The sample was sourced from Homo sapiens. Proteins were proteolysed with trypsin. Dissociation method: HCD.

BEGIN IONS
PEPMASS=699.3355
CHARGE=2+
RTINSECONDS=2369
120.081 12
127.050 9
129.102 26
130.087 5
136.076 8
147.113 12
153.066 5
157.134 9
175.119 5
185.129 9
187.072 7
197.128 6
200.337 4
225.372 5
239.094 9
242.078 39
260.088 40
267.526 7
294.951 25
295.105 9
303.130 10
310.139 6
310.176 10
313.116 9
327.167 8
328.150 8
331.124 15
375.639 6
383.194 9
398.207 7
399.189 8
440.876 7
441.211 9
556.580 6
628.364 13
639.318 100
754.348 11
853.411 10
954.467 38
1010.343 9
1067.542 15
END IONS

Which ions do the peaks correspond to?
147.113 [y1] | 310.176 [y2] | 441.211 [y3] | 639.318 [y5] | 754.348 [y6] | 853.411 [y7] | 954.467 [y8] | 1067.542 [y9] | 260.088 [b3] | 331.124 [b4] | 129.102 [y1-H2O] | 130.087 [y1-NH3] | 127.050 [b2-H2O] | 242.078 [b3-H2O] | 313.116 [b4-H2O] | 303.130 [a4] | 157.134 [int. AL-CO] | 185.129 [int. AL] | 187.072 [int. DA] | 136.076 [Imm-Y]

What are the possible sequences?
1) GSDALTVDPTMYK, firm

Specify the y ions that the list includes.
y1, y2, y3, y5, y6, y7, y8 and y9.

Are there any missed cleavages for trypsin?
No missed sites.